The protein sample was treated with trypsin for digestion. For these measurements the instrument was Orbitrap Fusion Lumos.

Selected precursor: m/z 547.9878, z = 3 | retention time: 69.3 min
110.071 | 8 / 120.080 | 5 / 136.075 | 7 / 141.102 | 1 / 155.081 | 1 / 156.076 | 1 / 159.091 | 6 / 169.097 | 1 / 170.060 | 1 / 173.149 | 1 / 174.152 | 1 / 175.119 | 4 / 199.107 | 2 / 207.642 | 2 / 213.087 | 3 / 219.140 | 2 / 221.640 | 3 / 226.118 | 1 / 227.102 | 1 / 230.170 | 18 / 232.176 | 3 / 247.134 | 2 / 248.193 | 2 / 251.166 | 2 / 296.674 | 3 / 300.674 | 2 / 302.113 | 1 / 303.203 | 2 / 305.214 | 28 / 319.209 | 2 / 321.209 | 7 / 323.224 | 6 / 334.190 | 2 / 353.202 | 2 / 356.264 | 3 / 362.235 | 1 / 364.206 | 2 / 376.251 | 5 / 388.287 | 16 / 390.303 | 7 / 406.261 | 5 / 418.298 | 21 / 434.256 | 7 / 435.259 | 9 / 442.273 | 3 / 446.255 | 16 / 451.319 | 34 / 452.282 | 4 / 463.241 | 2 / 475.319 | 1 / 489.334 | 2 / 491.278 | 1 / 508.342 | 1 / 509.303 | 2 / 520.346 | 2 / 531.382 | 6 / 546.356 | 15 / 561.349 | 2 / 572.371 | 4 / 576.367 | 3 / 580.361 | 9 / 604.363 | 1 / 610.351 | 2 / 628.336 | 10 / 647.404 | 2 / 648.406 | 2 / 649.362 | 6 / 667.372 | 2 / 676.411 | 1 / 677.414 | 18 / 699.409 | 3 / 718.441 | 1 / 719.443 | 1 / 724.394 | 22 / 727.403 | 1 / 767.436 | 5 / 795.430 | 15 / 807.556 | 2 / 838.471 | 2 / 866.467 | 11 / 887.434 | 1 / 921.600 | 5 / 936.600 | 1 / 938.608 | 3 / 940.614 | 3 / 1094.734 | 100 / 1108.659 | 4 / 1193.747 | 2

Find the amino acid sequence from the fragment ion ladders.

A precursor at m/z 547.9878 with charge 3+ means a neutral mass of 1640.942 Da.

y series, C-terminal end first, starting from the mass of water plus a proton (19.018):
y1 451.319: +432.301 = K(+304.21)
y2 580.361: +129.042 = E
y3 677.414: +97.053 = P
Remaining mass between the last y ion and MH+: 964.53 = a stretch that the mass alone does not identify

Reading the b ions from the N-terminus, with a proton (1.007) as the start:
b1 452.282: +451.275 = F with the terminal +304.21
b2 509.303: +57.021 = G
b3 610.351: +101.048 = T
b4 667.372: +57.021 = G
b5 724.394: +57.022 = G
b6 795.430: +71.036 = A
b7 866.467: +71.037 = A

Joining the ladders at b 866.467 and y 677.414: 99.08 = V

[TMTpro]-FGTGGAAVPEK[TMTpro] is the matched peptide, and its calculated mass is 1640.938 Da.

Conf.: almost certain
Peak identities: y1+ 451.319; y2+ 580.361; y3+ 677.414; b1+ 452.282; b2+ 509.303; b3+ 610.351; b4+ 667.372; b5+ 724.394; b6+ 795.430; b7+ 866.467; b4-H2O+ 649.362; a6+ 767.436; a7+ 838.471; Imm-F 120.080; cleaved tag 305.214